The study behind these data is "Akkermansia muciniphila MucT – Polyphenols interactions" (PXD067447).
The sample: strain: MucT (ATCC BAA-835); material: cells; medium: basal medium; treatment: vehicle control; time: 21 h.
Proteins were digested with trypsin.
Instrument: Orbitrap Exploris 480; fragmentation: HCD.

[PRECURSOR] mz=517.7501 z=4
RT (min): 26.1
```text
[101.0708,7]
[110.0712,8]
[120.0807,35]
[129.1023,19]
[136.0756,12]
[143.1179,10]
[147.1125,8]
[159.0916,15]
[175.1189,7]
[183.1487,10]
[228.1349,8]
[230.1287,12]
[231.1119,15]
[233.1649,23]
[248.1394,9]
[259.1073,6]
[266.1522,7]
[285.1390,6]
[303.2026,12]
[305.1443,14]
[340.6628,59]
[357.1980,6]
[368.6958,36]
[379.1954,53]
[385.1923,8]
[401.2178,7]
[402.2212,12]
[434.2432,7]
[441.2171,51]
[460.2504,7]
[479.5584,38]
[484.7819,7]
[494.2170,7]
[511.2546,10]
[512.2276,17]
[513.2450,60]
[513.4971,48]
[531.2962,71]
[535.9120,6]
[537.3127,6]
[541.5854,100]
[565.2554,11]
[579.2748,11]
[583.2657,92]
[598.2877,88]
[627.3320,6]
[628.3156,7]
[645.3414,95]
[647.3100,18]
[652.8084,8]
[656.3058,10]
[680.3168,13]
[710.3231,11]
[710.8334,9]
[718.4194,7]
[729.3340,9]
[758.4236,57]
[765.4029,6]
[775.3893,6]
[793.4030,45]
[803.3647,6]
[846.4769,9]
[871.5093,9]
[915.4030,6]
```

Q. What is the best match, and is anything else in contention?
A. QFGLWDADNREYRGAGGR
Chance of being right: 95%

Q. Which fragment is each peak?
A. 101.0708 a1, 120.0807 immonium F, 136.0756 immonium Y, 159.0916 immonium W, 175.1189 y1, 248.1394 a2, 259.1073 b2-NH3, 368.6958 y7++, 379.1954 y10+++, 441.2171 y12+++, 479.5584 y13+++, 513.2450 parent-H2O++++, 513.4971 parent-NH3++++, 541.5854 y14+++, 579.2748 y15+++, 598.2877 y16+++, 647.3100 y17+++, 652.8084 y12-NH3++, 710.3231 y13-NH3++, 729.3340 b6-H2O, 803.3647 y14-NH3++, 915.4030 b8-H2O
Another precursor seems to contribute: AMHTAAPILNPMGVK [z=3] - 147.1125 y1, 303.2026 y3, 434.2432 y4, 512.2276 b5, 531.2962 y5, 583.2657 b6, 645.3414 y6, 680.3168 b7, 758.4236 y7, 793.4030 b8, 871.5093 y8